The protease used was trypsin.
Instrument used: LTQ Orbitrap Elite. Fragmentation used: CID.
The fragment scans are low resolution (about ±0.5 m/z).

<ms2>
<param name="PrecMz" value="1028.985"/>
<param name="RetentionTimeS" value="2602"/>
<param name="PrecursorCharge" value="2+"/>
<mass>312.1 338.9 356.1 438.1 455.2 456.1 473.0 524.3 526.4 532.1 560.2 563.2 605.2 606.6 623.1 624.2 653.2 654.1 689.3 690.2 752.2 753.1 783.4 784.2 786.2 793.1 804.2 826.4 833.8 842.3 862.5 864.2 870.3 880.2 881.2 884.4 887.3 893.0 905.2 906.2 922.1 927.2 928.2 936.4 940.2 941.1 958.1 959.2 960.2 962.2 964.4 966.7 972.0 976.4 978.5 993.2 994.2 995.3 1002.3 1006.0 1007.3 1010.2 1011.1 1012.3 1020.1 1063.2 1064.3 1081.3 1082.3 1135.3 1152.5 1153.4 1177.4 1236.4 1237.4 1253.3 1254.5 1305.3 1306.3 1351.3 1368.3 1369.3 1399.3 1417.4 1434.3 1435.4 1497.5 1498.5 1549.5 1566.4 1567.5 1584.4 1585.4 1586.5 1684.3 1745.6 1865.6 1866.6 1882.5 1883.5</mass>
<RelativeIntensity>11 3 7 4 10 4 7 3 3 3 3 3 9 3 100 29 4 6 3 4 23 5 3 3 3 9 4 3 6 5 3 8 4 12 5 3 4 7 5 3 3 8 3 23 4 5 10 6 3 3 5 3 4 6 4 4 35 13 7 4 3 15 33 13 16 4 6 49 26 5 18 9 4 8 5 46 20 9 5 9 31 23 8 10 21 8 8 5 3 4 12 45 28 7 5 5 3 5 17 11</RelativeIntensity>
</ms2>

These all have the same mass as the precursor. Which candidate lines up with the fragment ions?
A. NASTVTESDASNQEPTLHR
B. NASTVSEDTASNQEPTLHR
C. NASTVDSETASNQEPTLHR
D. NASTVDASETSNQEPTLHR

B, namely NASTVSEDTASNQEPTLHR.

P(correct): 0.99
Annotated peaks: y2 (312.1), b5 (473.0), y5 (623.1), y5 iso1 (624.2), y6 (752.2), y6 iso1 (753.1), b8-H2O (786.2), y14++ (793.1), b8 (804.2), y15++ (842.3), y7 (880.2), y7 iso1 (881.2), b9-H2O (887.3), b9 (905.2), b9 iso1 (906.2), y17-H2O++ (927.2), y17++ (936.4), b10-H2O (958.1), y8 (994.2), y8 iso1 (995.3), y9-NH3 (1064.3), y9 (1081.3), y9 iso1 (1082.3), y10-NH3 (1135.3), y10 (1152.5), y10 iso1 (1153.4), b12 (1177.4), y11-NH3 (1236.4), y11-NH3 iso1 (1237.4), y11 (1253.3), y11 iso1 (1254.5), b13 (1305.3), b13 iso1 (1306.3), y12-NH3 (1351.3), y12 (1368.3), y12 iso1 (1369.3), b14-NH3 (1417.4), b14 (1434.3), b14 iso1 (1435.4), y13 (1497.5), y13 iso1 (1498.5), y14-H2O (1566.4), y14-NH3 (1567.5), y14 (1584.4), y14 iso1 (1585.4), b17 (1745.6), b18-NH3 (1865.6), b18 (1882.5), b18 iso1 (1883.5)